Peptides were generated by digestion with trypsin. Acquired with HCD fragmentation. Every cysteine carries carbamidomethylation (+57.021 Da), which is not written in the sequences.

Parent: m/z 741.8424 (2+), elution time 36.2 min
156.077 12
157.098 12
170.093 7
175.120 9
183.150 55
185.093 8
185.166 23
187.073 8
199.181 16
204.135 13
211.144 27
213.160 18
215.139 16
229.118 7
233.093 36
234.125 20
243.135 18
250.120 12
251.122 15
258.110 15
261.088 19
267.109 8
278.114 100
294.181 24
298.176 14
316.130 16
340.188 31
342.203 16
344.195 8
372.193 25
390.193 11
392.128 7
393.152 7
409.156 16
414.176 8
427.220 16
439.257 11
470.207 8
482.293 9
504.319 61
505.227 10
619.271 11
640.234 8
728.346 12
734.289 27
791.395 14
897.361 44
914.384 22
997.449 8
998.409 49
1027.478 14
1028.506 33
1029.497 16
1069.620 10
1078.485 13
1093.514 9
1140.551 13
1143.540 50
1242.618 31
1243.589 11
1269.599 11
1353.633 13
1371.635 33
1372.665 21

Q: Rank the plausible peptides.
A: (-17.03)-QFLLTYDNDADGK
Confidence: secure, 99%

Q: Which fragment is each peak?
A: y2 (204.135), a3 (344.195), b3 (372.193), y5 (505.227), y6 (619.271), y7 (734.289), y8 (897.361), y9 (998.409), y12-H2O (1353.633), y12 (1371.635)

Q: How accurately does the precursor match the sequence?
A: Using the theoretical m/z of 741.8410, one obtains an error of +1.9 ppm.